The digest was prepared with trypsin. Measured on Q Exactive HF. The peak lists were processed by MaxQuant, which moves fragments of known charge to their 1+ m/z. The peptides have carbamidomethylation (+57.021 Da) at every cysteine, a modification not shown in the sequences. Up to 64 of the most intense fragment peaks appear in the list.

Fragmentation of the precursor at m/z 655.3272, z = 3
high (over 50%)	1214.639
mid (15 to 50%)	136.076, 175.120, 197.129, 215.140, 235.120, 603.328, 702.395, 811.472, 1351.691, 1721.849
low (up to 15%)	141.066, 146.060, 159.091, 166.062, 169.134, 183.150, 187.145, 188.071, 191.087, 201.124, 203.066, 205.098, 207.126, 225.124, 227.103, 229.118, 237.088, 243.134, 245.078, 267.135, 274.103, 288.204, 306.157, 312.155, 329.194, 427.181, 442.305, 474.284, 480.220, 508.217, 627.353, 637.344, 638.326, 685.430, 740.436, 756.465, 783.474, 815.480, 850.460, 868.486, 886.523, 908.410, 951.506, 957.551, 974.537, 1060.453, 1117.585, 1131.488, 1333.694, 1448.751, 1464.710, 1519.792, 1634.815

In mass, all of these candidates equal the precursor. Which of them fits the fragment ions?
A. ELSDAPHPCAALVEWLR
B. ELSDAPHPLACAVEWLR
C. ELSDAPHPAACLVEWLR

ELSDAPHPCAALVEWLR, candidate A.

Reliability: secure
Peak assignments: 175.120 [y1], 288.204 [y2], 474.284 [y3], 603.328 [y4], 702.395 [y5], 815.480 [y6], 886.523 [y7], 957.551 [y8], 1117.585 [y9], 1214.639 [y10], 1351.691 [y11], 1448.751 [y12], 1519.792 [y13], 1634.815 [y14], 1721.849 [y15], 243.134 [b2], 1333.694 [y11-H2O], 225.124 [b2-H2O], 312.155 [b3-H2O], 427.181 [b4-H2O], 1060.453 [b10-H2O], 1131.488 [b11-H2O], 215.140 [a2], 201.124 [internal LS], 203.066 [internal SD], 207.126 [internal PH-CO], 229.118 [internal VE], 235.120 [internal PH], 274.103 [internal SDA], 306.157 [internal APH], 159.091 [W immonium]